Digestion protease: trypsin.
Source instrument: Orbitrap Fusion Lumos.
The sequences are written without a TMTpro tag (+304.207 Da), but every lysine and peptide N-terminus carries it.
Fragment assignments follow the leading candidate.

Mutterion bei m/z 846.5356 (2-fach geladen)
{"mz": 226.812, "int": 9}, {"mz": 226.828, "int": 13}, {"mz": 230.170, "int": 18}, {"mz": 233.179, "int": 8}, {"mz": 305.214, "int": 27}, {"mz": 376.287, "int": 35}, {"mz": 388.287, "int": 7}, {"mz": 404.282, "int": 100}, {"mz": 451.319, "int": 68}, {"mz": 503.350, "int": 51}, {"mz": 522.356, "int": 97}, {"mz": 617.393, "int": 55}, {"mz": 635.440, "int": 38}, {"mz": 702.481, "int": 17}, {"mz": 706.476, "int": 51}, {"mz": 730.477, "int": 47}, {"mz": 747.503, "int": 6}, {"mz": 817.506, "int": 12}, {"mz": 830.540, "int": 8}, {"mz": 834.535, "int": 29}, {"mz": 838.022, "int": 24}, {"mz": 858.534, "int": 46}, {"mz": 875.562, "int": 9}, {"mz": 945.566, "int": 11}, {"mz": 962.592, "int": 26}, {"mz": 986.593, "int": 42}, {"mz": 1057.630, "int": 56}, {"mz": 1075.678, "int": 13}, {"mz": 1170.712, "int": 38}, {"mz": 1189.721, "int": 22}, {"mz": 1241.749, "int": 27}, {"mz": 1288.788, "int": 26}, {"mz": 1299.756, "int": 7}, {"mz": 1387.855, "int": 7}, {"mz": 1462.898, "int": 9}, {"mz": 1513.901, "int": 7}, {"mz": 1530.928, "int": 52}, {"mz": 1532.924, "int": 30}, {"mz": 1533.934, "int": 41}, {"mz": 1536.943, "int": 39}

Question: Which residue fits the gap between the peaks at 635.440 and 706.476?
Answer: The distance between the peaks is 71.036, which fits the residue mass of alanine (A), 71.037.

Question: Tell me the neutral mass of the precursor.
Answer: With 1.00728 as the proton mass, (m/z − 1.00728) × 2 = 1691.057 Da.

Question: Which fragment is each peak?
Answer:
- 451.319: y1 +K
- 522.356: y2 +A
- 635.440: y3 +I
- 706.476: y4 +A
- 834.535: y5 +Q
- 962.592: y6 +Q
- 1075.678: y7 +L
- 1189.721: y8 +N
- 1288.788: y9 +V
- 404.282: b1 +V
- 503.350: b2 +V
- 617.393: b3 +N
- 730.477: b4 +L
- 858.534: b5 +Q
- 986.593: b6 +Q
- 1057.630: b7 +A
- 1170.712: b8 +I
- 1241.749: b9 +A
- 817.506: y5-NH3
- 945.566: y6-NH3
- 376.287: a1
- 702.481: a4
- 830.540: a5
- 838.022: precursor-NH3++
- 305.214: cleaved tag

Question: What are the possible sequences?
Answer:
1. VVNLQQAIAK, probability 0.99

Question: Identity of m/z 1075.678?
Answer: The peak at m/z 1075.678 comes from y7, that is, the last 7 residues (LQQAIAK), charge 1+.